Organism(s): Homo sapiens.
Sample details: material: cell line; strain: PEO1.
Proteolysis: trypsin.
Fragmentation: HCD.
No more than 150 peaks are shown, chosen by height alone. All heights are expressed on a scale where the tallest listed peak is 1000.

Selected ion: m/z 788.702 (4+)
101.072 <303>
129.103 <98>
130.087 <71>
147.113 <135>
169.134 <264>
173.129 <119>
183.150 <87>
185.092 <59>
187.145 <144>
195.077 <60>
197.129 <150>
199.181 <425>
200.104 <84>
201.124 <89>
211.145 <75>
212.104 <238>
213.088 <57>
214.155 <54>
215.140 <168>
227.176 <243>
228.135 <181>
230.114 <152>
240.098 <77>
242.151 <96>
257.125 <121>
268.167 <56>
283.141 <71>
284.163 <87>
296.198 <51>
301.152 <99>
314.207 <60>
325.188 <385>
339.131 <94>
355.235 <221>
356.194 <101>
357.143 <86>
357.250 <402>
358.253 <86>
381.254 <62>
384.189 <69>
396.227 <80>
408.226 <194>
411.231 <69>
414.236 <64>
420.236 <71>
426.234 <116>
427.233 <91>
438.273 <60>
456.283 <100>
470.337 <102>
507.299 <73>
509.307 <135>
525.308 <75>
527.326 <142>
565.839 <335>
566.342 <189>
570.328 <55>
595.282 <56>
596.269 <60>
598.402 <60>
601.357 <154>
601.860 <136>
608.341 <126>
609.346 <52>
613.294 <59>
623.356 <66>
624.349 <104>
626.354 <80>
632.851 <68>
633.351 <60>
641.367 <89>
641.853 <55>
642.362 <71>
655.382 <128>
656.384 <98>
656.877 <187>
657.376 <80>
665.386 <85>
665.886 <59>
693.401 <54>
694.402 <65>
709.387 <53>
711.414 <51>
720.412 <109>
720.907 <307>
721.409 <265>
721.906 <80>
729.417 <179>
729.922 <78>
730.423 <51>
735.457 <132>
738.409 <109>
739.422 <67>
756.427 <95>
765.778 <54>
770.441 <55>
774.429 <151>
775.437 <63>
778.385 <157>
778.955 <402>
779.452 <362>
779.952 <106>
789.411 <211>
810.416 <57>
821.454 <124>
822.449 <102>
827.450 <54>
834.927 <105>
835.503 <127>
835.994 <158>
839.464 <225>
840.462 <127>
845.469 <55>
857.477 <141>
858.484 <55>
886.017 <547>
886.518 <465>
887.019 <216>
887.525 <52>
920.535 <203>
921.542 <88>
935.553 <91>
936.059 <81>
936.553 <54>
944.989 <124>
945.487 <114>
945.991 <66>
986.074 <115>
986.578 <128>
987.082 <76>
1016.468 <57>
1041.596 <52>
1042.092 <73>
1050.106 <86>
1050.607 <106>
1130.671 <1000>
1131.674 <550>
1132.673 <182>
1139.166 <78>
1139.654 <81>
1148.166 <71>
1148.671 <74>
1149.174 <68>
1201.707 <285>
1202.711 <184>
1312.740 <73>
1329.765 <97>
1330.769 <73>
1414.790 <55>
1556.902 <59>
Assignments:
101.07,imm Q
129.10,y1-H2O
130.09,y1-NH3
147.11,y1
169.13,PV-CO internal
173.13,TV-CO internal
183.15,PL-CO internal
187.15,TI-CO internal
197.13,PV internal
199.18,a2
200.10,AQ internal
201.12,TV internal
211.15,PL internal
212.10,QT-H2O internal
214.16,IQ-CO internal
215.14,TI internal
227.18,b2
228.14,VQ internal
230.11,QT internal
242.15,IQ internal
257.13,QQ internal
268.17,PLG internal
283.14,QTA-H2O internal
296.20,VTI-H2O internal
301.15,QTA internal
314.21,VTI internal
325.19,PVQ internal
355.24,b3
356.19,VQQ internal
357.25,y3
358.25,y3 iso1
396.23,PLGQ internal
414.24,IQTA internal
426.23,TPVQ internal
427.23,VQQA internal
438.27,b4-H2O
456.28,b4
470.34,y4
509.31,b5-H2O
525.31,PVQTV internal
565.84,y10++
566.34,y10++ iso1
601.36,y11++
601.86,y11++ iso1
626.35,PVQTVT internal
655.38,b6
656.38,b6 iso1
656.88,y12-NH3++
657.38,y12-NH3++ iso1
665.39,y12++
665.89,y12++ iso1
720.91,y13-NH3++
721.41,y13-NH3++ iso1
721.91,y13-NH3++ iso2
729.42,y13++
729.92,y13++ iso1
730.42,y13++ iso2
735.46,y6
738.41,b7-H2O
756.43,b7
765.78,y21+++
770.44,y14-NH3++
778.96,y14++
779.45,y14++ iso1
779.95,y14++ iso2
839.46,b8-H2O
840.46,b8-H2O iso1
857.48,b8
858.48,b8 iso1
886.02,y16++
886.52,y16++ iso1
887.02,y16++ iso2
887.53,y16++ iso3
920.54,y8
921.54,y8 iso1
935.55,y17++
936.06,y17++ iso1
936.55,y17++ iso2
986.07,y18++
986.58,y18++ iso1
987.08,y18++ iso2
1041.60,y19-NH3++
1042.09,y19-NH3++ iso1
1050.11,y19++
1050.61,y19++ iso1
1130.67,y10
1131.67,y10 iso1
1132.67,y10 iso2
1139.17,y21-H2O++
1139.65,y21-NH3++
1148.17,y21++
1148.67,y21++ iso1
1149.17,y21++ iso2
1201.71,y11
1202.71,y11 iso1
1312.74,y12-NH3
1329.77,y12
1330.77,y12 iso1
1556.90,y14
Assignment: IIQTAQTTPVQTVTIVQQAPLGQHQLPIK 0.99
Chemical formula: C141H239N39O42 | Calculated mass: 3150.7765 Da | Bond coverage: 20 of 28 | Species: Homo sapiens | Residues whose order the peaks leave open: A5-Q6, P9-V10, T14-I15, P20-L21, G22-Q23, H24-Q25, P27-I28